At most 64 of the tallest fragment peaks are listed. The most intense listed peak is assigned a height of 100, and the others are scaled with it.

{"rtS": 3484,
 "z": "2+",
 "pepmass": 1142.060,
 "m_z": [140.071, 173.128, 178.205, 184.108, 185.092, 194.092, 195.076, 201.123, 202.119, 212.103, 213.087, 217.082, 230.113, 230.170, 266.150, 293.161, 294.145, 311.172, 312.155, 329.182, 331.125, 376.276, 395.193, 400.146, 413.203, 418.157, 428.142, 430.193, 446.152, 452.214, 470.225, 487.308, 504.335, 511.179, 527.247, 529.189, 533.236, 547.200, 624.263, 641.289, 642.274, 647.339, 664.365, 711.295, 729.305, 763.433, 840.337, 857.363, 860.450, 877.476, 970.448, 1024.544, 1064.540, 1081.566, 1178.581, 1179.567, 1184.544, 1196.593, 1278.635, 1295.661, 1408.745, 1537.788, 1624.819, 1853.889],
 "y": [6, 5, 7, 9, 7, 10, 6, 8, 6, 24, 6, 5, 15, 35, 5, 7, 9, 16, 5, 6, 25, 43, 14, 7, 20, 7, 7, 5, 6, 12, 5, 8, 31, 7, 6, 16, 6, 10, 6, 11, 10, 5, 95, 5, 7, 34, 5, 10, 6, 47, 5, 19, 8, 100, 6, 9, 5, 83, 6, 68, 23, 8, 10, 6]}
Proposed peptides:
* QTVTGGDSEIVDGFNVC[+57.0215]QK[+229.1629] (0.99)
PTMs: carbamidomethylation on C17 and a TMT 6/10/11-plex tag on K19; Formula: C93[13C]4H156N25[15N]O35S; Explained intensity: 82%; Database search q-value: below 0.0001; Stretches of unproven order: Q1-T2, G5-D7
Peak labels:
1081.566: y7
664.365: y3
1196.593: y8
1295.661: y9
877.476: y5
376.276: y1
230.170: tag ion
763.433: y4
504.335: y2
331.125: int TGGD
212.103: b2-H2O
1408.745: y10
413.203: b4-NH3
1024.544: y6
311.172: b3-H2O
230.113: b2
641.289: b7-H2O
857.363: b9-H2O
642.274: b7-NH3
1624.819: y12
1179.567: y8-NH3
1537.788: y11
201.123: int TV
1064.540: y7-NH3
487.308: y2-NH3
729.305: b8-NH3
202.119: a2
1853.889: y15
527.247: b6-NH3
1178.581: y8-H2O
860.450: y5-NH3
213.087: b2-NH3
1278.635: y9-NH3
329.182: b3
647.339: y3-NH3
217.082: int SE
470.225: b5-NH3
970.448: b10-H2O
173.128: int TV-CO
312.155: b3-NH3
1184.544: b12-H2O

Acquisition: Organism of origin: Mus musculus. Sample details: run type: fraction series; material: liver; genotype: Hlcs floxed; time: 24 h fasted; tmt mix: eGFP-injected control and iCre-injected Hlcs liver knockout; fraction: 23. The proteins were cleaved with trypsin. The measurements used Orbitrap Fusion Lumos as the mass spectrometer and HCD for fragmentation.